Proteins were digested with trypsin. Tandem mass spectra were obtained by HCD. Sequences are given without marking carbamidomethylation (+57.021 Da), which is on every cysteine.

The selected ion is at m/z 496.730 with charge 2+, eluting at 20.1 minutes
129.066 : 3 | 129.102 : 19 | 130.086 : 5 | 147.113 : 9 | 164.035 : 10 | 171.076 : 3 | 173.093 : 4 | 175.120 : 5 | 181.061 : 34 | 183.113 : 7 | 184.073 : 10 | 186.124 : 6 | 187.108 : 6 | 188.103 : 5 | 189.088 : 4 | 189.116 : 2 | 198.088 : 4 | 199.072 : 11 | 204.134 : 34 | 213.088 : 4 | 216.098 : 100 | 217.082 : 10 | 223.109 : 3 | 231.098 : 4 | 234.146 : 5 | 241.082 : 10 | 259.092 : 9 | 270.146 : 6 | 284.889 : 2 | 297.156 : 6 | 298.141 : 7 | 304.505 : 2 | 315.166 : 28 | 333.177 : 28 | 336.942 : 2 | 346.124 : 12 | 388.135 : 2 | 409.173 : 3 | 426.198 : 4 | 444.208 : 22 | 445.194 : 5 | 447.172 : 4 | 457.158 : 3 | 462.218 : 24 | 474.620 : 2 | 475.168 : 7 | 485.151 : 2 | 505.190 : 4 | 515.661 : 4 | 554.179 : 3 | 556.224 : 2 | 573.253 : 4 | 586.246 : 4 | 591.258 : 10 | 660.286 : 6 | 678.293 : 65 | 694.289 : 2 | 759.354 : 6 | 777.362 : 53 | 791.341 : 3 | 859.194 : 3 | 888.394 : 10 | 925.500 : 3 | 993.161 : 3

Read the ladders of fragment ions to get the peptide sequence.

The precursor sits at m/z 496.730 with charge 2+, so the neutral mass is 991.445 Da.

y ladder (C-terminus first), start = water + proton (19.018):
y1 147.113: +128.095 = K
y2 204.134: +57.021 = G
y3 333.177: +129.043 = E
y4 462.218: +129.041 = E
y5 591.258: +129.040 = E
y6 678.293: +87.035 = S
y7 777.362: +99.069 = V
From the last y ion to the intact peptide (MH+): 215.09 = perhaps N + T, or Q + S (order unknown)

Take a proton (1.007) as the start and read the b series from the N-terminus:
b2 216.098: +215.091 = perhaps N + T, or Q + S (order unknown)
b3 315.166: +99.068 = V
b? 660.286: +345.120 = a gap, not read here
Whole peptide (MH+, less water) minus the last b ion: 314.16 = perhaps K + W, or Q + W (order unknown)

Putting the steps together: <215.091>VSEEEGK. This is not a full sequence.

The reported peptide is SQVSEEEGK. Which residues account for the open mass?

215.091 = SQ (calculated 215.091)
Whole peptide: calculated 991.446 Da, measured 991.445.

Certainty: near certain
Annotation:
  147.113 y1
  204.134 y2
  333.177 y3
  462.218 y4
  591.258 y5
  678.293 y6
  777.362 y7
  216.098 b2
  315.166 b3
  660.286 b6
  129.102 y1-18
  130.086 y1-17
  186.124 y2-18
  187.108 y2-17
  444.208 y4-18
  445.194 y4-17
  573.253 y5-18
  759.354 y7-18
  888.394 y8-17
  198.088 b2-18
  199.072 b2-17
  297.156 b3-18
  298.141 b3-17
  188.103 a2
  189.088 int. SE-28
  217.082 int. SE
  231.098 int. EE-28
  241.082 int. EE-18
  259.092 int. EE
  346.124 int. SEE
  388.135 int. EEE
  475.168 int. SEEE